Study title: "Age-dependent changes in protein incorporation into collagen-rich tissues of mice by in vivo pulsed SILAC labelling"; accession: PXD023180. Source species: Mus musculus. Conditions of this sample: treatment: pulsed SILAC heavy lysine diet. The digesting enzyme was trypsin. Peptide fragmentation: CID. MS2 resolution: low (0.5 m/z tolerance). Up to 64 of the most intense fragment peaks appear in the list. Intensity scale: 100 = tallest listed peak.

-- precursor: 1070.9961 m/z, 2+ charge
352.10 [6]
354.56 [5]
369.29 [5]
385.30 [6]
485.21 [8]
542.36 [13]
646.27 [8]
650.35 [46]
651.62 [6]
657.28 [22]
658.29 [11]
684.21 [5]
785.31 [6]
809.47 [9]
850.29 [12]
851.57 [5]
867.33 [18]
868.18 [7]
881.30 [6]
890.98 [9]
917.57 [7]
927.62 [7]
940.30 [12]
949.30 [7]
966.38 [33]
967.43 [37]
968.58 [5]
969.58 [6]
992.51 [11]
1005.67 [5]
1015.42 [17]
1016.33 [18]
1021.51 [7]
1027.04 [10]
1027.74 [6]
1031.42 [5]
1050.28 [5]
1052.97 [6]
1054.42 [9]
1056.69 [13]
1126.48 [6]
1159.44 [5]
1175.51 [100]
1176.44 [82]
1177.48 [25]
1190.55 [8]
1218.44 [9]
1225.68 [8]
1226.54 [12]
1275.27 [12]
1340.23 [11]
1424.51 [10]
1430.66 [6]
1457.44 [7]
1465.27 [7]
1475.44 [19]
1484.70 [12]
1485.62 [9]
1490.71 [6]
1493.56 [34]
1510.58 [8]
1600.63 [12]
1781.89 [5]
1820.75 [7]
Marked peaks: 485.21 = y3 +YFR, 684.21 = y5 +QA, 1015.42 = y8 +PAY, 1175.51 = y9 +C[Carbamidomethyl], 1484.70 = y12 +PLV, 992.51 = y16 2+, 542.36 = b4, 657.28 = b5 +D, 867.33 = b7 +PL, 966.38 = b8 +V, 1126.48 = b9 +C[Carbamidomethyl], 850.29 = b7-NH3, 949.30 = b8-NH3, 658.29 = b5 13C, 868.18 = b7 13C, 1176.44 = y9 13C, 1485.62 = y12 13C
Best match: [Carbamyl]-NQQQDPLVC[Carbamidomethyl]PAYQAYFR (85%)
Modified residues: carbamylation on the N-terminus and carbamidomethylation on C9; Elemental formula: C94H137N27O29S; Precursor mass error: -0.9 ppm; Matched intensity: 43%; Bond coverage: 8 of 16; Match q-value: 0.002; Observed mass: 2139.978 Da